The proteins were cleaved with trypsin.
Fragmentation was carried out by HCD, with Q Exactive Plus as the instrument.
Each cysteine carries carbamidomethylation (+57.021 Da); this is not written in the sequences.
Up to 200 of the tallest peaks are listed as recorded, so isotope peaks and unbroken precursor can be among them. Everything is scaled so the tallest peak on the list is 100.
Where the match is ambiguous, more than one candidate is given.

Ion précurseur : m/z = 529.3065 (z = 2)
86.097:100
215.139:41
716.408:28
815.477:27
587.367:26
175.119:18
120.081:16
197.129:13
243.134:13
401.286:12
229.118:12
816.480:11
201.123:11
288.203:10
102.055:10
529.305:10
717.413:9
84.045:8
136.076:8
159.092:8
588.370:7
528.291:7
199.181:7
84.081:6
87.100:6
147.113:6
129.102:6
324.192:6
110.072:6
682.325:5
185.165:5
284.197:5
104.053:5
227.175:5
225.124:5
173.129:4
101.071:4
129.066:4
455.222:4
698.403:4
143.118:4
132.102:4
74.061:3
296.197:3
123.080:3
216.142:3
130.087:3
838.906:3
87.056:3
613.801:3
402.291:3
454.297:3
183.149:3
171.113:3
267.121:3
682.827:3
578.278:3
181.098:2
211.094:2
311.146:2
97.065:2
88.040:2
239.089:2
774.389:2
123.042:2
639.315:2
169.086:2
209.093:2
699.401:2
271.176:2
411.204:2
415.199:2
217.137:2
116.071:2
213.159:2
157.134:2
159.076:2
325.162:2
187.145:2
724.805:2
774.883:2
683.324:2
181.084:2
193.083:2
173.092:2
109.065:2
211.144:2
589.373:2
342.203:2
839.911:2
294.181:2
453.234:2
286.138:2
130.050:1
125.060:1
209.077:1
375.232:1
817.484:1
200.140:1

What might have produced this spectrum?
EIVEWLLR (0.99)

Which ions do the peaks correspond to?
[(86.097, "imm L/I"), (215.139, "a2"), (716.408, "y5"), (815.477, "y6"), (587.367, "y4"), (175.119, "y1"), (243.134, "b2"), (401.286, "y3"), (229.118, "internal-VE"), (816.480, "y6 13C"), (201.123, "internal-VE-CO"), (288.203, "y2"), (102.055, "a1"), (529.305, "p^2"), (717.413, "y5 13C"), (84.045, "imm E-H2O"), (159.092, "imm W"), (588.370, "y4 13C"), (199.181, "internal-LL-CO"), (87.100, "imm L/I 13C"), (324.192, "b3-H2O"), (185.165, "internal-IV-CO"), (227.175, "internal-LL"), (225.124, "b2-H2O"), (698.403, "y5-H2O"), (216.142, "a2 13C"), (402.291, "y3 13C"), (639.315, "b5-H2O"), (699.401, "y5-H2O 13C"), (271.176, "y2-NH3"), (415.199, "internal-VEW"), (213.159, "internal-IV"), (589.373, "y4 13C2"), (342.203, "b3"), (453.234, "b4-H2O"), (817.484, "y6 13C2")]

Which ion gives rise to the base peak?
Ion: imm L/I. m/z: 86.097. Corresponds to the immonium ion of leucine or isoleucine.

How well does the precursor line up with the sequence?
The calculated value is m/z 529.3057, and the resulting error is +1.6 ppm.